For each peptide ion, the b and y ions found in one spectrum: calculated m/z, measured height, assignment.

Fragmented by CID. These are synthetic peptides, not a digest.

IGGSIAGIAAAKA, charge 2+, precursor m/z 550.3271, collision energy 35
171.113 (I=0.020) (b2)
218.150 (I=0.110) (y2)
228.134 (I=0.050) (b3)
272.676 (I=0.020) (y6(2+))
289.187 (I=0.110) (y3)
301.187 (I=0.020) (y7(2+))
315.166 (I=0.090) (b4)
360.224 (I=0.160) (y4)
393.248 (I=0.040) (y9(2+))
428.250 (I=0.210) (b5)
431.261 (I=0.310) (y5)
436.764 (I=0.100) (y10(2+))
465.274 (I=0.150) (y11(2+))
493.785 (I=0.210) (y12(2+))
499.287 (I=0.280) (b6)
505.803 (I=1.000) (b12(2+))
544.345 (I=0.310) (y6)
556.309 (I=0.030) (b7)
601.367 (I=0.650) (y7)
669.393 (I=0.290) (b8)
672.404 (I=0.950) (y8)
740.430 (I=0.170) (b9)
785.488 (I=0.270) (y9)
811.467 (I=0.100) (b10)
872.520 (I=0.110) (y10)
882.504 (I=0.390) (b11)
929.541 (I=0.180) (y11)
986.563 (I=0.180) (y12)
1010.599 (I=0.010) (b12)

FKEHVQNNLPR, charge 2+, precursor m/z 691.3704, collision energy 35
272.172 (I=0.250) (y2)
276.171 (I=0.212) (b2)
385.256 (I=0.135) (y3)
405.213 (I=0.269) (b3)
420.738 (I=0.038) (y7(2+))
442.225 (I=0.019) (b7(2+))
489.267 (I=0.404) (y8(2+))
499.299 (I=0.250) (y4)
542.272 (I=0.192) (b4)
553.789 (I=0.327) (y9(2+))
555.788 (I=0.058) (b9(2+))
604.315 (I=0.077) (b10(2+))
613.342 (I=0.423) (y5)
617.836 (I=0.346) (y10(2+))
641.341 (I=0.442) (b5)
741.400 (I=1.000) (y6)
769.399 (I=0.077) (b6)
840.469 (I=0.692) (y7)
883.442 (I=0.058) (b7)
977.528 (I=0.673) (y8)
997.485 (I=0.096) (b8)
1106.570 (I=0.558) (y9)
1110.569 (I=0.289) (b9)
1207.622 (I=0.077) (b10)
1234.665 (I=0.019) (y10)

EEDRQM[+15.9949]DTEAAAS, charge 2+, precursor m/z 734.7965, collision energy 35
549.251 (I=0.020) (y6)
611.238 (I=0.070) (b10(2+))
646.757 (I=0.530) (b11(2+))
664.278 (I=0.070) (y7)
670.275 (I=0.010) (y12(2+))
682.275 (I=1.000) (b12(2+))
805.315 (I=0.020) (b6)
920.341 (I=0.020) (b7)
1021.389 (I=0.020) (b8)
1150.432 (I=0.040) (b9)
1221.469 (I=0.060) (b10)
1292.506 (I=0.020) (b11)

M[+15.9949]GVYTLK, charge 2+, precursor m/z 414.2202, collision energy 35
147.113 (I=0.130) (y1)
205.064 (I=0.170) (b2)
260.197 (I=0.150) (y2)
304.133 (I=0.400) (b3)
312.192 (I=0.030) (y5(2+))
361.245 (I=0.230) (y3)
467.196 (I=0.040) (b4)
524.308 (I=1.000) (y4)
568.244 (I=0.030) (b5)
623.376 (I=0.220) (y5)
680.398 (I=0.290) (y6)
681.328 (I=0.190) (b6)

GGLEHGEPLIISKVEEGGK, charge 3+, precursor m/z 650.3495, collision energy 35
195.603 (I=0.010) (y4(2+))
228.134 (I=0.060) (b3)
261.156 (I=0.190) (y3)
357.177 (I=0.040) (b4)
373.706 (I=0.080) (y7(2+))
389.180 (I=0.050) (b8(2+))
390.198 (I=0.150) (y4)
417.222 (I=0.210) (y8(2+))
445.722 (I=0.250) (b9(2+))
473.764 (I=0.280) (y9(2+))
494.236 (I=0.280) (b5)
502.264 (I=0.420) (b10(2+))
519.241 (I=0.190) (y5)
530.306 (I=0.200) (y10(2+))
551.257 (I=0.060) (b6)
558.806 (I=0.080) (b11(2+))
586.848 (I=0.030) (y11(2+))
602.322 (I=0.070) (b12(2+))
618.309 (I=0.790) (y6)
635.374 (I=0.460) (y12(2+))
680.300 (I=0.300) (b7)
699.896 (I=0.030) (y13(2+))
715.904 (I=0.100) (b14(2+))
728.406 (I=0.880) (y14(2+))
746.404 (I=0.330) (y7)
777.353 (I=0.040) (b8)
780.425 (I=0.220) (b15(2+))
796.936 (I=1.000) (y15(2+))
833.436 (I=0.980) (y8)
844.946 (I=0.330) (b16(2+))
861.457 (I=0.170) (y16(2+))
873.457 (I=0.030) (b17(2+))
890.437 (I=0.630) (b9)
901.968 (I=0.050) (b18(2+))
917.999 (I=0.010) (y17(2+))
946.520 (I=0.590) (y9)
1003.521 (I=0.780) (b10)
1059.604 (I=0.110) (y10)
1116.605 (I=0.330) (b11)
1172.688 (I=0.020) (y11)
1203.637 (I=0.110) (b12)
1269.741 (I=0.060) (y12)

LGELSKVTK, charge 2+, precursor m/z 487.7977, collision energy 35
147.113 (I=0.050) (y1)
171.113 (I=0.150) (b2)
248.160 (I=0.100) (y2)
300.155 (I=0.320) (b3)
338.224 (I=0.050) (y6(2+))
347.229 (I=0.110) (y3)
402.745 (I=0.330) (y7(2+))
413.239 (I=0.130) (b4)
414.745 (I=0.020) (b8(2+))
431.256 (I=1.000) (y8(2+))
475.324 (I=0.140) (y4)
500.271 (I=0.030) (b5)
562.356 (I=0.540) (y5)
628.366 (I=0.040) (b6)
675.440 (I=0.440) (y6)
727.435 (I=0.140) (b7)
804.483 (I=0.170) (y7)
828.483 (I=0.220) (b8)
861.504 (I=0.240) (y8)